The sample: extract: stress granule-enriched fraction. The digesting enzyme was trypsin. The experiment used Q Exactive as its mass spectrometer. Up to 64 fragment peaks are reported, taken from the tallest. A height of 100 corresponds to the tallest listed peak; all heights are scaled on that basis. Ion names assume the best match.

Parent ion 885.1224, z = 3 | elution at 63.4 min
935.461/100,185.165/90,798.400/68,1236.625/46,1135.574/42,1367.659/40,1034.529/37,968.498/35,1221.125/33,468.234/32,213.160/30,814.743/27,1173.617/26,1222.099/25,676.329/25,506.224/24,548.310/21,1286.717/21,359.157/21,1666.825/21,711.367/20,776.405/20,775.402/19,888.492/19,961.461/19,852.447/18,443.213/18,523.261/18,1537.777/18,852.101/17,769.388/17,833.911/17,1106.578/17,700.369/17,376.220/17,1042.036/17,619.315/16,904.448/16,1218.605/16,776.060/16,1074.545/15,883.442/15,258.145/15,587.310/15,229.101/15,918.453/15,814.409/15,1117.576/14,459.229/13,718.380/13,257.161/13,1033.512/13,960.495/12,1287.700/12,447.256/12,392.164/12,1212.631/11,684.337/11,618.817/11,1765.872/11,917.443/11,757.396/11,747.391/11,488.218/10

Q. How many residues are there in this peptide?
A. The peptide is 24 residues long.

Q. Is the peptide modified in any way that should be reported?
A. Yes, this peptide carries deamidation on N3.

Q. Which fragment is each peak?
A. {"185.165": "a2", "213.160": "b2", "257.161": "y2-H2O", "258.145": "y2-NH3", "359.157": "internal N[Deamidated]DK", "376.220": "y3", "443.213": "b4", "447.256": "y4", "459.229": "y8-H2O²⁺", "468.234": "y8²⁺", "506.224": "internal N[Deamidated]DKF", "548.310": "y5", "587.310": "b11²⁺", "618.817": "y11²⁺", "619.315": "y11²⁺+i", "684.337": "y12²⁺", "700.369": "b6-H2O", "711.367": "y6", "718.380": "b6", "757.396": "b7-H2O", "769.388": "y14²⁺", "775.402": "b7", "776.060": "y21³⁺", "798.400": "y7", "814.409": "y22³⁺", "814.743": "y22³⁺+i", "833.911": "y15²⁺", "852.101": "y23³⁺", "883.442": "y16²⁺", "888.492": "b8", "917.443": "y8-H2O", "935.461": "y8", "968.498": "y18²⁺", "1033.512": "y19-NH3²⁺", "1034.529": "y9", "1042.036": "y19²⁺", "1117.576": "y10-H2O", "1135.574": "y10", "1173.617": "b11", "1218.605": "y11-H2O", "1236.625": "y11", "1286.717": "b12", "1367.659": "y12", "1537.777": "y14", "1666.825": "y15", "1765.872": "y16"}

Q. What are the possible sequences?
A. VIN[Deamidated]DKFGIVEGLMTTVHSYTATQK [high, 95%]